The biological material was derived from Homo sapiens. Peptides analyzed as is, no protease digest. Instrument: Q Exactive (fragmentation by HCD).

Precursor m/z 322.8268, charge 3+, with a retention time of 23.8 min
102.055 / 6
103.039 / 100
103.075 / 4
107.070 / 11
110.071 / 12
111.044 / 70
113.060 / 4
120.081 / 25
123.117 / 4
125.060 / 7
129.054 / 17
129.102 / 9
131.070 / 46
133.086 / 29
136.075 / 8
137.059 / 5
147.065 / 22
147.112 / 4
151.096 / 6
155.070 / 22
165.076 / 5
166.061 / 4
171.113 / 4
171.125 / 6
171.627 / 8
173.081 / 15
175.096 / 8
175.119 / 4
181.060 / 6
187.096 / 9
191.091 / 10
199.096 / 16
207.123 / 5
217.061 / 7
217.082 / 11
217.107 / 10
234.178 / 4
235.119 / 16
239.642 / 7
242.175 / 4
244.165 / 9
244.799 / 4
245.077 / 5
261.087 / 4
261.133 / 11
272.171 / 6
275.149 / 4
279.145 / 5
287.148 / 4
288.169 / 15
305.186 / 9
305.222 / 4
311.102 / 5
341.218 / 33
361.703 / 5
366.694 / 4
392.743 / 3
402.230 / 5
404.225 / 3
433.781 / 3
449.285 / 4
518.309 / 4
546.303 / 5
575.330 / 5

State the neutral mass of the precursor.
The expression (m/z − 1.00728) × 3 evaluates to 965.459 Da.

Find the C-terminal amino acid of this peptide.
Lysine, symbol K.

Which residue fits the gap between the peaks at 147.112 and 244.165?
Spacing 97.053 -> proline (P), residue mass 97.053.

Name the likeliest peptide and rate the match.
DEFPHPPK, 0.99

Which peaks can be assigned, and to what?
| m/z | ion |
|---|---|
| 341.22 | y3 |
| 120.08 | imm F |
| 288.17 | y5(2+) |
| 110.07 | imm H |
| 217.08 | a2 |
| 129.10 | y1-18 |
| 244.17 | y2 |
| 239.64 | y4(2+) |
| 102.06 | imm E |
| 575.33 | y5 |
| 361.70 | y6(2+) |
| 245.08 | b2 |
| 147.11 | y1 |
| 171.11 | y3(2+) |

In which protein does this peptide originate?
Gem-associated protein 4 (GEMIN4, P57678), residues 194 to 201.

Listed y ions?
y1, y2, y3, y4, y5 and y6.